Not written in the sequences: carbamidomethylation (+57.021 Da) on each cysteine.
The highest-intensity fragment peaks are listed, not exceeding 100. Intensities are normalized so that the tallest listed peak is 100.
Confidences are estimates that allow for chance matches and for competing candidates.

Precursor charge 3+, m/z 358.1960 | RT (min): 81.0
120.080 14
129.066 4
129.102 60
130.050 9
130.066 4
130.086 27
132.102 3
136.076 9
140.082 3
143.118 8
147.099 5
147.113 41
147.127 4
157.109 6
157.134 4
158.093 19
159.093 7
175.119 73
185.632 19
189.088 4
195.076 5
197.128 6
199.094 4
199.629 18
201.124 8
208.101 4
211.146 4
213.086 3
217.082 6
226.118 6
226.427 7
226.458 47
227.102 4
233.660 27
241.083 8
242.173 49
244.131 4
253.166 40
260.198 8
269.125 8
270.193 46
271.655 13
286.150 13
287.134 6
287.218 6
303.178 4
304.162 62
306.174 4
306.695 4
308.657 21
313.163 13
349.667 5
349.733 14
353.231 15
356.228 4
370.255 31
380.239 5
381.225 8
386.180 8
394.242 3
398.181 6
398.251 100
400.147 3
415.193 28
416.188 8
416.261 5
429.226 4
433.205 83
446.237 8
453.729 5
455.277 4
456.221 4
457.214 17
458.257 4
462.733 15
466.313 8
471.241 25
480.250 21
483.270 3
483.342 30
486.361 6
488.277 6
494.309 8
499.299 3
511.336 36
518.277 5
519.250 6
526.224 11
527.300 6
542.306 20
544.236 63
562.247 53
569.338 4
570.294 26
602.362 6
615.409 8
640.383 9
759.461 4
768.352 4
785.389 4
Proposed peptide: LRQLEEER
Estimated probability: 99%
Modifications: none; Chemical formula: C44H77N15O16; Theoretical neutral mass: 1071.5673 Da; Error: -1.0 ppm; Explained intensity: 51%; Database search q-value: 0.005; Protein match: Myosin-11 (MYH11, P35749); Organism: Homo sapiens; Residues whose order the peaks leave open: none
Fragment assignments: 398.251 (b3), 433.205 (y3), 175.119 (y1), 544.236 (y4-H2O), 304.162 (y2), 562.247 (y4), 270.193 (b2), 253.166 (b2-NH3), 511.336 (b4), 370.255 (a3), 483.342 (a4), 415.193 (y3-H2O), 471.241 (y7-H2O^2), 480.250 (y7^2), 158.093 (y1-NH3), 199.629 (b3^2), 286.150 (y2-H2O), 640.383 (b5), 381.225 (b3-NH3), 494.309 (b4-NH3), 157.109 (y1-H2O), 287.134 (y2-NH3), 380.239 (b3-H2O), 208.101 (y3-H2O^2)

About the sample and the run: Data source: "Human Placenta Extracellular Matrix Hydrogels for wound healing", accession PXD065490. Sample from Homo sapiens. Sample details: material: decellularized placental extracellular matrix. Digestion of the proteins employed trypsin. MS/MS acquired on Orbitrap Exploris 480.